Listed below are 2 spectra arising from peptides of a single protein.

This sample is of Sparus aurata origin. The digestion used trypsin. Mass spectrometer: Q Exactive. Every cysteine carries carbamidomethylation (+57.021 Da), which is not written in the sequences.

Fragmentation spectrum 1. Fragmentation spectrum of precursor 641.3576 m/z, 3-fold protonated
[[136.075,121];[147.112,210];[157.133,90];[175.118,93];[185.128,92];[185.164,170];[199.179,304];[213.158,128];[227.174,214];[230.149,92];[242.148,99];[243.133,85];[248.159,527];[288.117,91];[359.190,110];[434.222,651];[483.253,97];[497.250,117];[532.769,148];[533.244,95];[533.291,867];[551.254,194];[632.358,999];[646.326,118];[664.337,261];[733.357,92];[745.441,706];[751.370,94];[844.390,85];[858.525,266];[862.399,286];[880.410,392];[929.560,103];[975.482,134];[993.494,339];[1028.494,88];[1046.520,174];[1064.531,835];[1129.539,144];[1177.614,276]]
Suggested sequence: EGNLHISELALLVVGETK
Match probability: 0.99
Labelled peaks: y1 147.112, y2 248.159, y4 434.222, y5 533.291, y6 632.358, y7 745.441, y8 858.525, y9 929.560, b5 551.254, b6 664.337, b7 751.370, b8 880.410, b9 993.494, b9++ 497.250, b10 1064.531, b10++ 532.769, b11 1177.614, y2-H2O 230.149, y3-H2O 359.190, b5-H2O 533.244, b6-H2O 646.326, b7-H2O 733.357, b8-H2O 862.399, b9-H2O 975.482, b10-H2O 1046.520, internal-LA-CO 157.133, internal-LA 185.128, internal-LV-CO 185.164, internal-LL-CO 199.179, internal-LV 213.158, internal-LL 227.174, internal-EL 243.133, internal-GET 288.117

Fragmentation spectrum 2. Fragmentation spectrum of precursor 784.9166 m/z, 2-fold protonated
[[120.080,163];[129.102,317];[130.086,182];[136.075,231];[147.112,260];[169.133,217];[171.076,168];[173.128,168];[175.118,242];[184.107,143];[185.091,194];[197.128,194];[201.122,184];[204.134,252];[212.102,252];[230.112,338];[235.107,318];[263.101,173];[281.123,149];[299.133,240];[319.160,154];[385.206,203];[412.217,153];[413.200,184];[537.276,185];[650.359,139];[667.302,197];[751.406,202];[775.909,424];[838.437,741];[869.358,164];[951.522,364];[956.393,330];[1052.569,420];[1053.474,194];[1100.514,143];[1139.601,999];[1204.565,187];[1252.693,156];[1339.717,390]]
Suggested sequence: QTSISTLSTIQFSR
Match probability: 0.99
Labelled peaks: y1 175.118, y4 537.276, y5 650.359, y6 751.406, y7 838.437, y8 951.522, y9 1052.569, y10 1139.601, y11 1252.693, y12 1339.717, b2 230.112, b2-H2O 212.102, b3-H2O 299.133, b4-H2O 412.217, b4-NH3 413.200, prec-H2O++ 775.909, internal-SI-CO 173.128, internal-SI 201.122, internal-FS 235.107, imm. F 120.080

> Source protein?
Envoplakin-like (LOC115575925, A0A671TZM8).